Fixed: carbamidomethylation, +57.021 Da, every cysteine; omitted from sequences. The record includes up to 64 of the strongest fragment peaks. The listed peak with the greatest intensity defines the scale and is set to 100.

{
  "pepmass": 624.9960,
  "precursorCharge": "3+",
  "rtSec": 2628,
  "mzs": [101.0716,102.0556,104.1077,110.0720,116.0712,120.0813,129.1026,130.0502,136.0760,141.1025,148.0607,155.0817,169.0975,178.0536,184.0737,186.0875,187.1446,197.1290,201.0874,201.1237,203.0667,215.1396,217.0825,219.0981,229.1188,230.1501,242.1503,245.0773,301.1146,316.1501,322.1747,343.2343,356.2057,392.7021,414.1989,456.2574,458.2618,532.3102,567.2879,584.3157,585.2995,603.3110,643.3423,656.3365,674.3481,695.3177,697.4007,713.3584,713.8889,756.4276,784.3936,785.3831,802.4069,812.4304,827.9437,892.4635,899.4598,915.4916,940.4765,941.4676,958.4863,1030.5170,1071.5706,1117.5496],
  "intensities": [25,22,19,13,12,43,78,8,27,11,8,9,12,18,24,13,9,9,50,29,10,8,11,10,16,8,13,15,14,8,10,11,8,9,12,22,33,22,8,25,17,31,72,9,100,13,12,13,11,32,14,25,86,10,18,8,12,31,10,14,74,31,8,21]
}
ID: KTLDGQLSDLQARLDEA 99%
Calculated monoisotopic mass: 1871.9589 Da
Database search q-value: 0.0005
Precursor neutral mass: 1871.966 Da
Peptide ends: one end was not made by the enzyme
Identified fragments: 101.07 Imm-Q, 102.06 Imm-E, 186.09 internal GQ, 187.14 internal TL-CO, 197.13 internal TL-H2O, 201.09 y2-H2O, 201.12 internal LS, 203.07 internal SD, 215.14 internal TL, 217.08 internal DE-CO, 219.10 y2, 229.12 internal LD, 230.15 b2, 242.15 internal QL, 245.08 internal DE, 301.11 internal DGQ, 316.15 internal LSD, 322.17 b6 2+, 343.23 b3, 356.21 internal QAR, 392.70 y7-H2O 2+, 414.20 internal LDGQ, 456.26 internal ARLD, 458.26 b4, 585.30 y5-H2O, 603.31 y5, 643.34 b6, 656.34 y6-H2O, 674.35 y6, 713.89 b13 2+, 756.43 b7, 784.39 y7-H2O, 785.38 y7-NH3, 802.41 y7, 827.94 b15 2+, 892.46 b16 2+, 915.49 y8, 940.48 b9-H2O, 941.47 b9-NH3, 958.49 b9, 1030.52 y9, 1071.57 b10, 1117.55 y10

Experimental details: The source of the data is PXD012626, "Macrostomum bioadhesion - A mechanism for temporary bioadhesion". The sample derives from Macrostomum lignano. Sample conditions: strain: DV1; material: tail tissue; extract: deglycosylated. Digestion of the proteins employed Lys-N. Instrument: Q Exactive, HCD.